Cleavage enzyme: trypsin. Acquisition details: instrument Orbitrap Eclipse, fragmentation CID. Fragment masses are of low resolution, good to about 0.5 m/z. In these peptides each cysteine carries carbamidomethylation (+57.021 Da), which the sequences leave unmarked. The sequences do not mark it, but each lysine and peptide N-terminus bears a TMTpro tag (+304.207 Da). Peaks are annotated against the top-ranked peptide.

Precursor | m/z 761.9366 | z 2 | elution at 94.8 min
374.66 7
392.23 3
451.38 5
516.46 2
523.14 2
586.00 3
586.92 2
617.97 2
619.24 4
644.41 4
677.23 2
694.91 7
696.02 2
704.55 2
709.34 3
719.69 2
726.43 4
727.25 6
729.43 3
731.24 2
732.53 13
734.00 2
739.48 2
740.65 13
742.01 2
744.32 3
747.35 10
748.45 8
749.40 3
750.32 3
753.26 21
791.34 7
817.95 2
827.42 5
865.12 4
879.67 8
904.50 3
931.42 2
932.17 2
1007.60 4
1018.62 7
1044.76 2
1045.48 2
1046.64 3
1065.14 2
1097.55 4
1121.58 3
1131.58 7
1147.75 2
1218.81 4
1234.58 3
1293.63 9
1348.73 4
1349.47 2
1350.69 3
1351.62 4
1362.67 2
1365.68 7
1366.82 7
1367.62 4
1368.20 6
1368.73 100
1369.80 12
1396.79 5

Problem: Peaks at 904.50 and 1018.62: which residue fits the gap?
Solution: The observed gap, 114.12, agrees with the residue mass of asparagine (N), 114.04.

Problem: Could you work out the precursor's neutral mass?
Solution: 1521.859 Da, calculated as (m/z − 1.00728) × 2.

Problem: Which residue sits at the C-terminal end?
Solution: Arginine (R).

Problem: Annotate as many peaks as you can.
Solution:
ion	m/z
y5	644.41
y6	791.34
y7	904.50
y8	1018.62
y9	1131.58
b1	392.23
b4	732.53
b5	879.67
b6	1007.60
b7	1121.58
b9	1348.73
a4	704.55
p-18^2	753.26

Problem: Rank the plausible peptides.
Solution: SLNIFQNLNR 0.99

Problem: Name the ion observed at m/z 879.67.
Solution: The peak at m/z 879.67 belongs to b5, i.e. the first 5 residues (SLNIF), charge 1+.

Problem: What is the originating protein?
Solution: Rod cGMP-specific 3',5'-cyclic phosphodiesterase subunit alpha (Pde6a, P27664), residues 643 to 652.

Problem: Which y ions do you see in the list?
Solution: y5, y6, y7, y8 and y9.